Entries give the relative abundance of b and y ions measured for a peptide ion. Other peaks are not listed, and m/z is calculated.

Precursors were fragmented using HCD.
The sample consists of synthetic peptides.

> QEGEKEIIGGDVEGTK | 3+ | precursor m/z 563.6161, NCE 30
147.113 4 y1
248.160 1 y2
305.182 10 y3
351.159 3 b6²⁺
407.701 2 b7²⁺
434.225 7 y4
438.227 5 y9²⁺
533.293 6 y5
572.267 6 b5
648.320 4 y6
701.310 50 b6
705.341 17 y7
762.363 100 y8
814.394 62 b7
875.447 24 y9
927.478 3 b8
988.531 1 y10

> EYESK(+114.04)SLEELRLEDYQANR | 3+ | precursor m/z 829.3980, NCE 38
175.119 20 y1
289.162 3 y2
293.113 14 b2
360.199 6 y3
422.156 2 b3
488.258 6 y4
582.791 5 y9²⁺
639.333 34 y10²⁺
651.321 79 y5
703.855 21 y11²⁺
766.348 16 y6
768.376 25 y12²⁺
824.918 30 y13²⁺
860.923 2 b13²⁺
868.434 100 y14²⁺
895.390 12 y7
989.503 14 y15²⁺
1008.474 17 y8
1033.019 28 y16²⁺
1097.540 17 y17²⁺

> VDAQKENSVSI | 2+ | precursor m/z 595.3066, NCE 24
132.102 11 y1
215.103 17 b2
219.134 100 y2
286.140 7 b3
318.202 4 y3
414.198 8 b4
436.709 10 b8²⁺
452.740 2 y8²⁺
486.243 10 b9²⁺
488.259 7 y9²⁺
529.759 37 b10²⁺
545.772 4 y10²⁺
776.415 12 y7
785.379 4 b7
872.411 18 b8
904.473 14 y8
971.479 69 b9
975.511 16 y9
1058.511 10 b10
1090.537 8 y10

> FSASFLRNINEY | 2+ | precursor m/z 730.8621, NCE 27
182.081 41 y1
235.108 54 b2
306.145 10 b3
311.124 17 y2
393.177 17 b4
425.167 23 y3
462.240 6 b8²⁺
518.782 7 b9²⁺
540.245 7 b5
575.804 19 b10²⁺
640.325 47 b11²⁺
653.329 3 b6
808.395 57 y6
809.430 28 b7
921.479 65 y7
923.473 32 b8
1036.557 100 b9
1068.547 57 y8
1150.600 90 b10
1155.579 74 y9
1226.616 64 y10
1279.643 29 b11
1313.648 23 y11

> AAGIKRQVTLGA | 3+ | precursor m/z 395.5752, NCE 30
143.081 36 b2
147.076 100 y2
200.103 23 b3
260.160 5 y3
313.187 6 b4
412.759 12 b8²⁺
441.282 12 b5
463.283 30 b9²⁺
519.825 9 b10²⁺
521.822 8 y10²⁺
548.335 9 b11²⁺
557.341 9 y11²⁺
725.442 5 b7
824.510 7 b8

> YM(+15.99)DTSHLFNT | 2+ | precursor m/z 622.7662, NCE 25
120.066 20 y1
234.108 49 y2
311.106 46 b2
376.139 12 b6²⁺
381.177 14 y3
426.133 15 b3
432.681 27 b7²⁺
494.261 4 y4
506.216 23 b8²⁺
527.181 5 b4
541.235 8 y9²⁺
563.237 88 b9²⁺
631.320 7 y5
718.352 9 y6
751.272 24 b6
819.400 16 y7
864.356 53 b7
934.427 100 y8
1011.424 83 b8
1081.462 25 y9
1125.467 19 b9

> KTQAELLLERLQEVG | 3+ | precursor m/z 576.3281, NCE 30
175.108 16 y2
230.150 2 b2
279.648 1 b5²⁺
304.150 2 y3
336.190 2 b6²⁺
358.208 1 b3
392.732 3 b7²⁺
429.246 2 b4
558.288 11 b5
591.846 10 b10²⁺
648.388 11 b11²⁺
671.372 28 b6
701.394 2 y6
712.417 33 b12²⁺
776.938 100 b13²⁺
784.456 17 b7
826.473 2 b14²⁺
830.437 7 y7
897.540 2 b8
943.521 6 y8

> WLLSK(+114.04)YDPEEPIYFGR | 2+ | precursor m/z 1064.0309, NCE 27
175.119 2 y1
232.140 11 y2
300.171 24 b2
379.209 12 y3
413.255 7 b3
500.287 2 b4
542.272 10 y4
742.425 13 b5
752.409 36 y6
814.391 6 y12²⁺
857.907 19 y13²⁺
881.452 9 y7
905.488 18 b6
914.449 25 y14²⁺
970.991 4 y15²⁺
1010.494 2 y8
1020.515 31 b7
1107.547 100 y9
1222.574 37 y10
1246.610 3 b9
1375.653 11 b10
1385.637 41 y11
1585.790 2 b12
1627.775 8 y12
1714.807 9 y13
1748.853 1 b13
1827.891 4 y14

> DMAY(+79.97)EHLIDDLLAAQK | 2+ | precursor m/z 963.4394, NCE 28
147.113 40 y1
247.075 27 b2
275.171 66 y2
318.112 34 b3
346.208 100 y3
417.246 90 y4
530.330 30 y5
561.141 42 b4
618.851 27 y11²⁺
642.236 16 b10²⁺
643.414 38 y6
690.184 15 b5
698.778 27 b11²⁺
755.320 16 b12²⁺
758.441 48 y7
790.839 15 b13²⁺
804.887 36 y13²⁺
826.357 5 b14²⁺
827.243 97 b6
840.406 40 y14²⁺
873.468 76 y8
905.926 53 y15²⁺
940.327 80 b7
986.552 97 y9
1053.411 56 b8
1099.636 65 y10
1168.438 31 b9
1236.695 63 y11
1283.465 56 b10
1365.737 25 y12
1396.549 52 b11
1509.633 43 b12
1580.670 41 b13
1651.707 30 b14

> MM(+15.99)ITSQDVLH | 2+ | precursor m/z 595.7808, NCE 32
156.077 86 y1
269.161 44 y2
279.083 100 b2
368.229 11 y3
392.167 15 b3
483.256 10 y4
493.215 4 b4
530.261 7 y9²⁺
611.315 9 y5
698.347 33 y6
799.394 82 y7
912.479 80 y8
1059.514 7 y9